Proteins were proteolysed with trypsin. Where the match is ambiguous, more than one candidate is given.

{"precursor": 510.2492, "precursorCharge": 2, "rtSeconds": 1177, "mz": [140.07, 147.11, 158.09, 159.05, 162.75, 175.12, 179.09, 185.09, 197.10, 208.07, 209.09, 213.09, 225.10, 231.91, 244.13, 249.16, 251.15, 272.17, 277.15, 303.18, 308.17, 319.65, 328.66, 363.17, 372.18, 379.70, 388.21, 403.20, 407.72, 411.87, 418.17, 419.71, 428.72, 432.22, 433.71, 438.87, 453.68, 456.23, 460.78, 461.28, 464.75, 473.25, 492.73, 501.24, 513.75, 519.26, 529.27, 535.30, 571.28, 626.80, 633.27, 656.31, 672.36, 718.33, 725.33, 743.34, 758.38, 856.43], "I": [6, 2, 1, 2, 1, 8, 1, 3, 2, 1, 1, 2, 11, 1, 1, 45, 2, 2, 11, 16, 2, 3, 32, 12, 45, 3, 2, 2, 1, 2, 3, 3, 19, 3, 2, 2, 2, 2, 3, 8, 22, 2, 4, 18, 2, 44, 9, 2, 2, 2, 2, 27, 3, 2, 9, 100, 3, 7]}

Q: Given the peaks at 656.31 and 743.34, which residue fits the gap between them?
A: The residue matching the gap of 87.03 is serine (S), residue mass 87.03.

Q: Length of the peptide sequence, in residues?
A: The peptide has 8 residues.

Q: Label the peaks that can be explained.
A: 743.34 y6, 372.18 y6++, 249.16 a2, 519.26 y4, 328.66 y5++, 656.31 y5, 428.72 y7++, 501.24 b4, 303.18 y2, 363.17 y6-H2O++, 277.15 b2, 225.10 SH internal, 725.33 y6-H2O, 175.12 y1, 856.43 y7, 419.71 y7-H2O++, 432.22 y3, 319.65 y5-H2O++, 197.10 SH-CO internal, 473.25 a4, 158.09 y1-NH3

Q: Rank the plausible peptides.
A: YLSHSEQR - high, 99%

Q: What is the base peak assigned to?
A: The peak at m/z 743.34 belongs to y6, i.e. the last 6 residues (SHSEQR), charge 1+.

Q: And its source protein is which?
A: Cyanate hydratase (CYN, O22683), residues 145 to 152.